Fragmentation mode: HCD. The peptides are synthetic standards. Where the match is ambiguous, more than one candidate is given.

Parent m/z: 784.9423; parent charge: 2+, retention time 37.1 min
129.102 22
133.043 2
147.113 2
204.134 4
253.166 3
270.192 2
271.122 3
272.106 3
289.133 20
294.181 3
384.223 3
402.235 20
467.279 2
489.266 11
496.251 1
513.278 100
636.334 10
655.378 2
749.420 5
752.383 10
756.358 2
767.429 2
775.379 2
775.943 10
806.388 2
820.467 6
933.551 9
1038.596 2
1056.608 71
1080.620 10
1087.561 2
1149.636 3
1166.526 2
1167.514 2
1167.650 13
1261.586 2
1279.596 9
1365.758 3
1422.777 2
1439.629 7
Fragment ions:
ion	m/z
y1	147.113
y2	204.134
y4	402.235
y5	489.266
y6	636.334
y7	749.420
y10	1056.608
b2	270.192
b4	513.278
b7	820.467
b8	933.551
b8(2+)	467.279
b9	1080.620
b10	1167.650
b12	1365.758
b13	1422.777
y1-18	129.102
y4-18	384.223
y10-18	1038.596
b2-17	253.166
b4-17	496.251
b10-18	1149.636
precursor-18(2+)	775.943
internal-PPLIFS	655.378
ID: LRQDPPLIFSPTGK, 99%
Formula: C72H117N19O20 | Observed mass: 1567.870 Da